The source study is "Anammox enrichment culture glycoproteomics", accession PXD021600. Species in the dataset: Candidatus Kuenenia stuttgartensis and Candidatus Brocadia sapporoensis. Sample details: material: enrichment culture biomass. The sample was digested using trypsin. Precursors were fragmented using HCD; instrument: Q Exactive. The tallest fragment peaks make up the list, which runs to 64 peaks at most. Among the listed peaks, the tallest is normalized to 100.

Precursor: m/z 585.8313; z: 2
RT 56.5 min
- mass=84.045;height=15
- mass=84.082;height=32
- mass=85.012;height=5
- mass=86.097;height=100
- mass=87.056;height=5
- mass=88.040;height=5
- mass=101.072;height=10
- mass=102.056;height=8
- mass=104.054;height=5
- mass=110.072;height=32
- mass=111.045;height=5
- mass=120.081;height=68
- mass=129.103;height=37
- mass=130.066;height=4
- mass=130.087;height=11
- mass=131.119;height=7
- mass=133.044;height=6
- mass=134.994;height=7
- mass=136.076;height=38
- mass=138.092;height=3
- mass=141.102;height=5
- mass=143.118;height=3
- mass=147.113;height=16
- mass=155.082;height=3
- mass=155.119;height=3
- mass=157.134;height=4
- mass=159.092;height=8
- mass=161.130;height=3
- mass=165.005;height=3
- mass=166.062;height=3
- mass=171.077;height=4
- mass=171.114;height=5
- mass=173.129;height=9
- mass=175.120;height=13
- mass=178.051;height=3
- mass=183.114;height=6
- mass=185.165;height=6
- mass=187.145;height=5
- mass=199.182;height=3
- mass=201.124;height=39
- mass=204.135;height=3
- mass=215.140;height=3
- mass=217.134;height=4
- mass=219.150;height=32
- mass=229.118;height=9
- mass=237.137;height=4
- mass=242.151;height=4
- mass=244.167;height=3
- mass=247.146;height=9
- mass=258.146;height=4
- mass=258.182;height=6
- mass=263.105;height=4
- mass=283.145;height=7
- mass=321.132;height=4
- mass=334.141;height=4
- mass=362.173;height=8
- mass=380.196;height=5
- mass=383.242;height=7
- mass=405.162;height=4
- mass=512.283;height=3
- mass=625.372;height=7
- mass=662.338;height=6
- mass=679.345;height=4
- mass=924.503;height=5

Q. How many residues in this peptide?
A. 10 residues long.

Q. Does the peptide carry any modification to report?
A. Negative.

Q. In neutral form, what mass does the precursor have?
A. From (m/z − 1.00728) × 2 we get 1169.648 Da.

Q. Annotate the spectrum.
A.
  147.11 y1+ +K
  383.24 y3+ +HV
  512.28 y4+ +E
  625.37 y5+ +I
  247.15 b2+ +VF
  362.17 b3+ +D
  129.10 y1-H2O+
  130.09 y1-NH3+
  219.15 a2+
  237.14 int(HV)
  263.11 int(FD)
  334.14 int(FDA)
  380.20 int(IEH)
  84.05 E-H2O immonium
  84.08 K-NH3 immonium
  86.10 L/I immonium
  88.04 D immonium
  102.06 E immonium
  110.07 H immonium
  120.08 F immonium

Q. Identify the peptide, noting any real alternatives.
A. {"VFDAIIEHVK": "confident, 99%"}

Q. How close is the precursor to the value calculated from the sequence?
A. m/z calculated: 585.8295. Resulting error: +3.1 ppm.